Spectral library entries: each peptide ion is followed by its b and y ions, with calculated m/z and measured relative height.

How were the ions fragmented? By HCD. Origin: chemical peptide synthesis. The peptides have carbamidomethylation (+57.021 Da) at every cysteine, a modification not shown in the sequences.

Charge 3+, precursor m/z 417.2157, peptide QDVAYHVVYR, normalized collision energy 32
[175.1190, 210] (y1)
[244.0928, 30] (b2)
[337.1927, 1000] (y5^2)
[338.1823, 180] (y2)
[418.7243, 220] (y6^2)
[437.2507, 660] (y3)
[454.2429, 260] (y7^2)
[503.7771, 40] (y8^2)
[536.3191, 960] (y4)
[561.2905, 10] (y9^2)
[673.3780, 330] (y5)
[836.4413, 80] (y6)
[907.4785, 50] (y7)

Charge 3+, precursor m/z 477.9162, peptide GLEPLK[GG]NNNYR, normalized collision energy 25
[171.1128, 210] (b2)
[175.1190, 20] (y1)
[300.1554, 40] (b3)
[338.1823, 40] (y2)
[452.2252, 40] (y3)
[461.7281, 70] (y6^2)
[518.2701, 50] (y7^2)
[566.2681, 60] (y4)
[566.7965, 1000] (y8^2)
[631.3178, 90] (y9^2)
[680.3110, 110] (y5)
[922.4490, 40] (y6)
[1035.5330, 10] (y7)

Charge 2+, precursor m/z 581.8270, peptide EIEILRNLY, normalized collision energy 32
[182.0812, 240] (y1)
[243.1339, 230] (b2)
[295.1652, 30] (y2)
[372.1765, 120] (b3)
[409.2082, 10] (y3)
[485.2606, 20] (b4)
[565.3093, 280] (y4)
[678.3933, 730] (y5)
[754.4457, 30] (b6)
[791.4774, 500] (y6)
[868.4887, 130] (b7)
[920.5200, 1000] (y7)
[981.5728, 60] (b8)

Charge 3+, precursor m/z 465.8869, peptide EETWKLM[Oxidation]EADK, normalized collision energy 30
[147.1128, 300] (y1)
[259.0925, 110] (b2)
[262.1397, 130] (y2)
[333.1768, 140] (y3)
[361.6731, 80] (y6^2)
[425.7206, 1000] (y7^2)
[462.2195, 190] (y4)
[518.7603, 790] (y8^2)
[569.2841, 530] (y9^2)
[609.2549, 240] (y5)
[633.8054, 40] (y10^2)
[722.3389, 580] (y6)
[850.4339, 360] (y7)

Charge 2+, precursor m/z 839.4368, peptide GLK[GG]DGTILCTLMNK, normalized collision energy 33
[147.1128, 250] (y1)
[261.1557, 560] (y2)
[392.1962, 390] (y3)
[413.2507, 940] (b3)
[505.2803, 300] (y4)
[606.3279, 350] (y5)
[754.3840, 210] (y12^2)
[766.3586, 550] (y6)
[879.4427, 630] (y7)
[992.5267, 400] (y8)
[1093.5745, 310] (y9)
[1150.5958, 930] (y10)
[1265.6228, 1000] (y11)